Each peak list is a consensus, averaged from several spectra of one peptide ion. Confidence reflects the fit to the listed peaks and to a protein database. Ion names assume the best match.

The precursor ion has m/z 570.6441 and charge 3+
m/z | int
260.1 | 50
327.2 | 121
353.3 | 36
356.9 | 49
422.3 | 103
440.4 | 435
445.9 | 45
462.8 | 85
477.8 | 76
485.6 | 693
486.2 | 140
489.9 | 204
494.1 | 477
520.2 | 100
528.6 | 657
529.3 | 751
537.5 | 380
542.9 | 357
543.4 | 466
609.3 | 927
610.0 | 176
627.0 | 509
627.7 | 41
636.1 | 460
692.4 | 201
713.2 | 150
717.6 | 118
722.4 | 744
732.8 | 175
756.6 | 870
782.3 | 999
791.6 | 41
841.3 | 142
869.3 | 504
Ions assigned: 260.1 y2; 327.2 b3; 422.3 b4-H2O; 440.4 b4; 486.2 b9-NH3++ or b9-H2O++; 494.1 y4; 609.3 y5; 636.1 y11++; 692.4 y12++; 713.2 b7; 722.4 y6; 732.8 y13-H2O++; 782.3 b14++; 791.6 y14++; 841.3 b8; 869.3 y7
Call: KVVITATQM[+15.9949]LDSM[+15.9949]IK - very strong, 99%
Intensity explained: 50%
Backbone bonds with an ion: 10 of 14
Source protein: Pyruvate kinase I (pykF, P0AD61)
Residues: 272-286
Residues the ladder does not order: T5-T7, S12-M13

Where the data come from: The sample under study is from Escherichia coli. MS/MS fragmentation: CID. Expect fragment mass errors of up to 0.5 m/z.